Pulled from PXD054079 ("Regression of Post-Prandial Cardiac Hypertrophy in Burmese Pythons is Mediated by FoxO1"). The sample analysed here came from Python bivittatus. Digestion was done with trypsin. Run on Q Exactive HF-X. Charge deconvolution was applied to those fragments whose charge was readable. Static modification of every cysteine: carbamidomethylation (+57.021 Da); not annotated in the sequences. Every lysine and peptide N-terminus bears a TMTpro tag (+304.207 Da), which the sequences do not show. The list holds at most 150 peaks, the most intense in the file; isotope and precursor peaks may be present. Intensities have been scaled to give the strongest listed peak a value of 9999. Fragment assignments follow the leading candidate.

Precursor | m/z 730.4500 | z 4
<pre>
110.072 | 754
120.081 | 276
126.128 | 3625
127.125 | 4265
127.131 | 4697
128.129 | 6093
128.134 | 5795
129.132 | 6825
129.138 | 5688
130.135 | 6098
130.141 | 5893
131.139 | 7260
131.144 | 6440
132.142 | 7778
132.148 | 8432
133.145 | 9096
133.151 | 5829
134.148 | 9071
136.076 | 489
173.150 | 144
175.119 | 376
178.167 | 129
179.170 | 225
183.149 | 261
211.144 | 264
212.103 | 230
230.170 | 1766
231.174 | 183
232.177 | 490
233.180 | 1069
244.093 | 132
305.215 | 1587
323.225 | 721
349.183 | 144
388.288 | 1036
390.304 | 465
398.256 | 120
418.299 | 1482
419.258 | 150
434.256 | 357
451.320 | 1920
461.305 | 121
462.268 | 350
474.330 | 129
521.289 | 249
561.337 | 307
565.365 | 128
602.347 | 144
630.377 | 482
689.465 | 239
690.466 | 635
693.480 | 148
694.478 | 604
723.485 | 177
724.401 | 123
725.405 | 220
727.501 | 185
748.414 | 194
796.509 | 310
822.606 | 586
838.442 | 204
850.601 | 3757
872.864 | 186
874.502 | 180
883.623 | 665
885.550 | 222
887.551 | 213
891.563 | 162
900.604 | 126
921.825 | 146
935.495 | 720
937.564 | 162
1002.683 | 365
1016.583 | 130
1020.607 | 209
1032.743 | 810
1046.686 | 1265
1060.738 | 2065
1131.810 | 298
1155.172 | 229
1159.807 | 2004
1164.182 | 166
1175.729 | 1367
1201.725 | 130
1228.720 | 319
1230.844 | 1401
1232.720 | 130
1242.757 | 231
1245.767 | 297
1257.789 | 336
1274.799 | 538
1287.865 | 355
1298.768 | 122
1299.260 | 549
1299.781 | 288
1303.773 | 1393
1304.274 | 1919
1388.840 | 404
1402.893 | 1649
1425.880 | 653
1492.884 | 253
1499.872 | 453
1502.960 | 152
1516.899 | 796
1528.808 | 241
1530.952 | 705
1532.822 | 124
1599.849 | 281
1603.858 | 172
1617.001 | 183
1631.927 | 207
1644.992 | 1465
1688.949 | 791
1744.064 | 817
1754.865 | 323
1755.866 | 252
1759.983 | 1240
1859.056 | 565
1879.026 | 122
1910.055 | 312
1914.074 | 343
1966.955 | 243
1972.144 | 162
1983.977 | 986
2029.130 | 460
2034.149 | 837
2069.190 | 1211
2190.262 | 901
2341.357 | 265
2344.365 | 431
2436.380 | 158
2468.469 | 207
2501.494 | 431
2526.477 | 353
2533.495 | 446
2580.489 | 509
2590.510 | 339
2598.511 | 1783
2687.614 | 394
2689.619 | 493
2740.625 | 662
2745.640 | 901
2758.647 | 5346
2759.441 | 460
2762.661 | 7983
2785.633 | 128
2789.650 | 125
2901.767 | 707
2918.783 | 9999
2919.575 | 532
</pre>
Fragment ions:
  2918.783 parent+
  133.145 tag reporter
  134.148 tag reporter
  132.148 tag reporter
  132.142 tag reporter
  131.139 tag reporter
  129.132 tag reporter
  131.144 tag reporter
  130.135 tag reporter
  128.129 tag reporter
  130.141 tag reporter
  133.151 tag reporter
  128.134 tag reporter
  129.138 tag reporter
  127.131 tag reporter
  127.125 tag reporter
  850.601 b_2+
  126.128 tag reporter
  1060.738 b_4+
  1159.807 b_5+
  451.320 y_1+
  1402.893 b_8+
  305.215 whole tag
  418.299 b_1+
  1644.992 b_10+
  1230.844 b_6+
  1175.729 y_4+
  1046.686 y_3+
  1759.983 y_10+
  2069.190 y_13+
  1744.064 b_11+
  1032.743 a_4+
  1516.899 y_7+
  1688.949 y_9+
  1530.952 b_9+
  883.623 y_2+
  822.606 a_2+
  1859.056 y_11+
  1274.799 y_5+
  136.076 imm Y
  390.304 a_1+
  1499.872 y_7-NH3+
  2501.494 y_14+
  1388.840 y_6+
  1287.865 b_7+
  1131.810 a_5+
  1631.927 y_8+
  2468.469 b_14+
  1617.001 a_10+
  1972.144 y_12+
  1502.960 a_9+
  244.093 internal-AGD
  474.330 b_3++
Likeliest peptide: LKPIVAGDQNVEYKK, firm, 99%
Mods: only the fixed ones
Monoisotopic mass: 2917.7747 Da
Intensity explained: 74%
Cleavages seen: 14 of 14
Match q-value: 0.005
Species: Python bivittatus
Order taken from the database: none